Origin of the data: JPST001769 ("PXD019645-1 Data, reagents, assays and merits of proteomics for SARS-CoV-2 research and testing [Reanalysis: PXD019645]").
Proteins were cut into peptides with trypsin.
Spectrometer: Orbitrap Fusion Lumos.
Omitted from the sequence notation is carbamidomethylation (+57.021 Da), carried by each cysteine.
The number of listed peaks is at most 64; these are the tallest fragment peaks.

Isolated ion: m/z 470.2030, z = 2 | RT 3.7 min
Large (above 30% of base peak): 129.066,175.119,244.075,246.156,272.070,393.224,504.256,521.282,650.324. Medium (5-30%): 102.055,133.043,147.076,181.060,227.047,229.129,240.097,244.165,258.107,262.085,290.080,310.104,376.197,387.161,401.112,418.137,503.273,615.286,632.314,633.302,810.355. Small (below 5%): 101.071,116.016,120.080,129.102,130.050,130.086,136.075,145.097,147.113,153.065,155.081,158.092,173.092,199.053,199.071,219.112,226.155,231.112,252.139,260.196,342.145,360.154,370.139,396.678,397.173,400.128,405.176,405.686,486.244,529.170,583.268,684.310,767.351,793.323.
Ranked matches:
1. ECEQFAR | 99%
Modifications: only the fixed ones | Molecular formula: C38H58N12O14S | Matched intensity: 69% | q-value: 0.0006
Peak assignments: 650.324 [y5+], 393.224 [y3+], 521.282 [y4+], 272.070 [b2-H2O+], 246.156 [y2+], 175.119 [y1+], 504.256 [y4-NH3+], 102.055 [a1+], 633.302 [y5-NH3+], 632.314 [y5-H2O+], 810.355 [y6+], 401.112 [b3-H2O+], 240.097 [EQ-H2O internal], 290.080 [b2+], 258.107 [EQ internal], 229.129 [y2-NH3+], 376.197 [y3-NH3+], 262.085 [a2+], 503.273 [y4-H2O+], 418.137 [CEQ internal], 133.043 [immonium C(cam)], 158.092 [y1-NH3+], 101.071 [immonium Q], 120.080 [immonium F], 405.176 [EQF internal], 396.678 [y6-H2O++], 219.112 [FA internal], 529.170 [b4-H2O+], 400.128 [CEQ-H2O internal], 793.323 [y6-NH3+]